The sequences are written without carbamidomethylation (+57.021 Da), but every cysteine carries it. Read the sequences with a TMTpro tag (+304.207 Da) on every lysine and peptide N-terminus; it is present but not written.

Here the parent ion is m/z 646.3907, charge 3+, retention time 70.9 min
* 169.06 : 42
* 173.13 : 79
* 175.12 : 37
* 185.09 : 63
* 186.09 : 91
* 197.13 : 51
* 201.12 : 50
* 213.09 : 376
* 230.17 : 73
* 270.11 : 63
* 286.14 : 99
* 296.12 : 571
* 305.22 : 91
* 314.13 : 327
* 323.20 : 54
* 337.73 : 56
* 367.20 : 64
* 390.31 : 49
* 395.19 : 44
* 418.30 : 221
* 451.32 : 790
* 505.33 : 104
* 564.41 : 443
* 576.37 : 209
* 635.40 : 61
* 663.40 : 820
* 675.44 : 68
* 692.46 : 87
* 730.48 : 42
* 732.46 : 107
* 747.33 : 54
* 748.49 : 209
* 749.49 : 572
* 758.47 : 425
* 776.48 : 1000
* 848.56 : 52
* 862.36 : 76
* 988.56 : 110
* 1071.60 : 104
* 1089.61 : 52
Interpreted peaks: internal SL-CO (173.13); internal PD-CO (185.09); internal GQ (186.09); internal SL (201.12); internal PD (213.09); internal PDT-H2O (296.12); whole tag (305.22); internal PDT (314.13); a1 (390.31); b1 (418.30); y1 (451.32); b2 (505.33); y2 (564.41); b3 (576.37); a4 (635.40); b4 (663.40); y3-NH3 (675.44); y3 (692.46); y4-NH3 (732.46); a5 (748.49); y4 (749.49); b5-H2O (758.47); b5 (776.48); y5 (848.56); b7 (988.56); b8-H2O (1071.60); b8 (1089.61)
Likeliest peptide: LSASLPDTVGQLK [secure, 99%]
Monoisotopic mass: 1936.1490 Da
Precursor mass error: +0.6 ppm
Matched intensity: 90%
Cleavages seen: 11 of 12
Protein: Ubiquitin domain-containing protein 1 (UBTD1, Q9HAC8)
Position in protein: 163-175
Protein's organism: Homo sapiens

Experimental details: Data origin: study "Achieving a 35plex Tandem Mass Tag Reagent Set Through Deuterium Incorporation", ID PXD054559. The specimen is from Homo sapiens. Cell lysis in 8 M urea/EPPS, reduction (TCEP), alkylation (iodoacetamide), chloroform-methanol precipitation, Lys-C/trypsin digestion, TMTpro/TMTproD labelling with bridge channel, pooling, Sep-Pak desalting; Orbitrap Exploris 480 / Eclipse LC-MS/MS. Recorded for this sample: material: cells. The sample was digested using trypsin. The fragments were produced by HCD.